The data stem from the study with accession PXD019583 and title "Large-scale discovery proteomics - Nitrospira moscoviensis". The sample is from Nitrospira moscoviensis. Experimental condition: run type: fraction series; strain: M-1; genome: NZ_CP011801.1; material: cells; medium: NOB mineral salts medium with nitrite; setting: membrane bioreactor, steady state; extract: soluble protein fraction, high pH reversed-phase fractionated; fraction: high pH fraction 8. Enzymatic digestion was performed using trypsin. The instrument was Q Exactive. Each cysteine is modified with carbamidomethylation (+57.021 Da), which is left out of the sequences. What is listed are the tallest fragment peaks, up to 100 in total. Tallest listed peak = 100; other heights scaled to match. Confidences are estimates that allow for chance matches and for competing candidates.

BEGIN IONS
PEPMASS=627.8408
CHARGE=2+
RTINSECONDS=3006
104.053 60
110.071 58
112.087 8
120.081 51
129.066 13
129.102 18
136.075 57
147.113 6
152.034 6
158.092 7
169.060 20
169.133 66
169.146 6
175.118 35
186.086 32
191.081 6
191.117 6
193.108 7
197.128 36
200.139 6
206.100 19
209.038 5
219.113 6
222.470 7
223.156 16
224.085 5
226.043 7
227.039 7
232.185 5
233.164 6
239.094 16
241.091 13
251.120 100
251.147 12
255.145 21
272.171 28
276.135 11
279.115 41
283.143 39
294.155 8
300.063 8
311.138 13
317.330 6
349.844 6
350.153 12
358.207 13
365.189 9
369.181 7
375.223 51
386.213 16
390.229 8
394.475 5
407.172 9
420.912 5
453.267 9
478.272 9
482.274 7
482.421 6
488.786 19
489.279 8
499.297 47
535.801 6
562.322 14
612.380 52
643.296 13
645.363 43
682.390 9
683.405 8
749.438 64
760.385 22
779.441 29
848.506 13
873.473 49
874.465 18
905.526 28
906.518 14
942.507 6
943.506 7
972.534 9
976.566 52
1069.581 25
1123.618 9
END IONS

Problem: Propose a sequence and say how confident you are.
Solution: MFAGVHILNPR
Estimated confidence: confident
Alternative assignments: nothing close

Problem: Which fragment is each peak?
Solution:
immonium M: 104.053
immonium H: 110.071
immonium R-NH3: 112.087
immonium F: 120.081
int. AG: 129.066
y1-NH3: 158.092
y1: 175.118
int. FA-CO: 191.117
int. FA: 219.113
a2: 251.120
y2-NH3: 255.145
y2: 272.171
int. FAG: 276.135
b2: 279.115
int. GVH: 294.155
b3: 350.153
int. AGVH: 365.189
y3-NH3: 369.181
y6 2+: 375.223
y3: 386.213
b4: 407.172
y8 2+: 453.267
int. HILN: 478.272
y4-NH3: 482.274
y9 2+: 488.786
y4: 499.297
y10 2+: 562.322
y5: 612.380
b6: 643.296
y6: 749.438
y7: 848.506
y8: 905.526
y9: 976.566